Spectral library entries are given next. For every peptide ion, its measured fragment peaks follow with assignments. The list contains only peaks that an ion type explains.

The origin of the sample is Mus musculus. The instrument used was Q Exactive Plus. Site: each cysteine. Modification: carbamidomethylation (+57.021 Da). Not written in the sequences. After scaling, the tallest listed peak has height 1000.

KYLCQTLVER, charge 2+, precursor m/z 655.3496
<101.071, 80> immonium Q
<101.107, 207> a1+
<102.055, 87> immonium E
<136.075, 267> immonium Y
<175.119, 468> y1+
<274.155, 71> b2-H2O+
<275.139, 91> b2-NH3+
<292.165, 202> b2+
<304.162, 85> y2+
<387.237, 103> b3-H2O+
<403.230, 71> y3+
<405.249, 135> b3+
<516.314, 72> y4+
<617.363, 209> y5+
<646.836, 188> prec-NH3++
<745.422, 230> y6+
<905.449, 631> y7+
<1018.532, 1000> y8+
<1181.596, 765> y9+
Estimated probability: 99%